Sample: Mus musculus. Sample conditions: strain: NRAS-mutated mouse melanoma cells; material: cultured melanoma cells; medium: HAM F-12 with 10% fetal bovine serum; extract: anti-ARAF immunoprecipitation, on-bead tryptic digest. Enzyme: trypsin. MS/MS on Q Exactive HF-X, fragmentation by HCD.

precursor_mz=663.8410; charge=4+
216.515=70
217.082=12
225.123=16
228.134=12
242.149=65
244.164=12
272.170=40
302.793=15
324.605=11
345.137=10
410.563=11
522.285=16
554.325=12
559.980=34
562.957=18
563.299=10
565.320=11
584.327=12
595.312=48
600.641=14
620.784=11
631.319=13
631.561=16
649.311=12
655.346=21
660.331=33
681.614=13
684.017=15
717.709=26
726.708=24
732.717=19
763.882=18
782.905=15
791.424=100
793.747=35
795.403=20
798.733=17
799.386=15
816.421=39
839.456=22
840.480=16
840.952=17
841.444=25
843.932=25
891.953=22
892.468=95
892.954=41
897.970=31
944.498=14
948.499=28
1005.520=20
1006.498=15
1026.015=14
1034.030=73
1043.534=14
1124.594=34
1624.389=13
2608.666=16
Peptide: IQTDQGNTNVPRLGDVQGVNNKER (fairly high, 90%)
PTMs: none; Elemental formula: C108H182N38O40; Calculated mass: 2651.3376 Da; Error: -1.0 ppm; Matched intensity: 35%; Bonds covered: 11 of 23; Precursor neutral mass: 2651.335 Da
Ion assignments:
b2-NH3: 225.123
b2: 242.149
int. QTD: 345.137
y9++: 522.285
y5: 660.331
y14-NH3++: 782.905
y14++: 791.424
y7-NH3: 799.386
y7: 816.421
y15++: 840.952
y16++: 897.970
y8: 944.498
y17++: 948.499
y18++: 1005.520
y19++: 1034.030
y9: 1043.534